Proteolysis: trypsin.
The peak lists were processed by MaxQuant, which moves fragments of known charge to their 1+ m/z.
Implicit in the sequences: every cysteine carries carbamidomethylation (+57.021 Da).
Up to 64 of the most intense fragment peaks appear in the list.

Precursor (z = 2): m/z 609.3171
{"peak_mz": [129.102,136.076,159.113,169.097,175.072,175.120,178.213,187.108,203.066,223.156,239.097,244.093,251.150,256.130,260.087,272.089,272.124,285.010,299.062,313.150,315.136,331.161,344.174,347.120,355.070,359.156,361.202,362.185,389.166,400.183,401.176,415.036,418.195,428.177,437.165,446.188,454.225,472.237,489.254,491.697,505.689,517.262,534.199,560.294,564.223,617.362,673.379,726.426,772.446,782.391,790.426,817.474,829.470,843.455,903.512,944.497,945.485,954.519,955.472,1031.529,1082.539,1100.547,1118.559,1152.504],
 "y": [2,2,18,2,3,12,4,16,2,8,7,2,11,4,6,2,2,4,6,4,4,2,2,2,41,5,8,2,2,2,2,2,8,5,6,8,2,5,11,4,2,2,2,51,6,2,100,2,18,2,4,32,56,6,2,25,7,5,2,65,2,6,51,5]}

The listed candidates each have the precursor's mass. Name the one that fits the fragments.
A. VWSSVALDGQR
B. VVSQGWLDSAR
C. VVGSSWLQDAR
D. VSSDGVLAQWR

Choice D, VSSDGVLAQWR.

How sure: confident, 99%
Assigned peaks:
m/z 159.11: a2
m/z 169.10: b2-H2O
m/z 175.07: internal SS
m/z 175.12: y1
m/z 187.11: b2
m/z 203.07: internal SD
m/z 256.13: b3-H2O
m/z 260.09: internal SDG
m/z 272.12: internal DGV
m/z 344.17: y2-NH3
m/z 347.12: internal SSDG
m/z 359.16: internal SDGV
m/z 361.20: y2
m/z 389.17: b4
m/z 418.20: a5
m/z 428.18: b5-H2O
m/z 446.19: b5
m/z 489.25: y3
m/z 560.29: y4
m/z 673.38: y5
m/z 772.45: y6
m/z 829.47: y7
m/z 944.50: y8
m/z 1031.53: y9
m/z 1100.55: y10-H2O
m/z 1118.56: y10